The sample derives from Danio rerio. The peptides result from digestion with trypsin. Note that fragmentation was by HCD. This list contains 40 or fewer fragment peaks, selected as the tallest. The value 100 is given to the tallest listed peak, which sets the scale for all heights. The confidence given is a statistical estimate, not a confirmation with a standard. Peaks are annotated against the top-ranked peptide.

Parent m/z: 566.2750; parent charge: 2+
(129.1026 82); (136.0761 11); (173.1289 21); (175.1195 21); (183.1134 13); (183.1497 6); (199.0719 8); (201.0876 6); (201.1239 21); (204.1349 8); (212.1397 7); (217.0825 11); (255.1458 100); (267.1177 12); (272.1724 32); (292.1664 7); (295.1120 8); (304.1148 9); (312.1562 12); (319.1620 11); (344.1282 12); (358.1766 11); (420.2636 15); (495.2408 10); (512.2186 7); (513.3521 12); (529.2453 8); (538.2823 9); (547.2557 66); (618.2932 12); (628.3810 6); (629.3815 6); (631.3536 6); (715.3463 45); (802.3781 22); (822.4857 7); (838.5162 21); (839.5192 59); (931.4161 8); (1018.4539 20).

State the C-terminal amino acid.
Lysine (K)

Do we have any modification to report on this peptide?
No reportable modification.

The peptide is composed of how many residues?
The peptide has 11 residues.

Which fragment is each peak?
* 129.1026 = y1-H2O
* 173.1289 = a2
* 183.1134 = b2-H2O
* 201.1239 = b2
* 204.1349 = y2
* 304.1148 = int. SES
* 312.1562 = b3-H2O
* 319.1620 = y3
* 344.1282 = int. PMD
* 358.1766 = y7²⁺
* 512.2186 = int. PAPMD
* 529.2453 = y5-H2O
* 547.2557 = y5
* 618.2932 = y6
* 715.3463 = y7
* 802.3781 = y8
* 931.4161 = y9
* 1018.4539 = y10

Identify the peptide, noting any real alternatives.
* LSESPAPMDGK (0.99)

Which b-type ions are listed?
b2.